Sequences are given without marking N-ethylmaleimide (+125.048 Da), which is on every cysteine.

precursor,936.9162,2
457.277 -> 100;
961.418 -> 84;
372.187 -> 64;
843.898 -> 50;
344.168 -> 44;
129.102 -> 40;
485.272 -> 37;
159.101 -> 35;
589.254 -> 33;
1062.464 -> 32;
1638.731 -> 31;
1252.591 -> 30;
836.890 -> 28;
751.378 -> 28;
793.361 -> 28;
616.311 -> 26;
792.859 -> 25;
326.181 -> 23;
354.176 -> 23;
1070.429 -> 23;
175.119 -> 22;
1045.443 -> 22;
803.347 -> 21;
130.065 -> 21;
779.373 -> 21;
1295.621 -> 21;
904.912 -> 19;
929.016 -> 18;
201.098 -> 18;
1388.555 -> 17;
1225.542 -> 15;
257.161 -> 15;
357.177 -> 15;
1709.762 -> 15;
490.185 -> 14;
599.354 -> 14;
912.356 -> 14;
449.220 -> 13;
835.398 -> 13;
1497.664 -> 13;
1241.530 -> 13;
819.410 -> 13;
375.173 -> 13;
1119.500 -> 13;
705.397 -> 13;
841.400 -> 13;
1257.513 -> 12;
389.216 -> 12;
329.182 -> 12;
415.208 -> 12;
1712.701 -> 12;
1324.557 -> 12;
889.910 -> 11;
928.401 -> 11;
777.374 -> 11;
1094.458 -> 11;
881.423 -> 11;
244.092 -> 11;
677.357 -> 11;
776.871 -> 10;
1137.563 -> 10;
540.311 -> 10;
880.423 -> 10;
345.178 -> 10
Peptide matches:
- KGADIMYTGTVDCW[Dioxidation]R (very low, 25%)
- KGADIM[Dioxidation]YTGTVDCWR (very low, 5%)
Localization is not certain.
Neutral mass: 1871.818 Da
Fragment ions (best match): 175.119 is y1 | 244.092 is int(GAD) | 257.161 is b3 | 354.176 is b4-H2O | 357.177 is int(GADI) | 372.187 is b4 | 457.277 is a5 | 485.272 is b5 | 616.311 is b6 | 751.378 is a7 | 779.373 is b7 | 880.423 is b8 | 881.423 is b8 M+1 | 928.401 is parent-NH3++ | 1094.458 is y8 | 1137.563 is b11 | 1252.591 is b12 | 1257.513 is y9 | 1388.555 is y10

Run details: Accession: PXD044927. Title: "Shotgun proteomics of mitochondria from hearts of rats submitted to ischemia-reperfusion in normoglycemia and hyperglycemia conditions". Sample species: Rattus norvegicus. Conditions of this sample: material: cardiac mitochondria; treatment: ex vivo ischemia-reperfusion; medium: hyperglycemic Krebs-Henseleit buffer. The protein sample was treated with trypsin for digestion. Recorded on Q Exactive HF.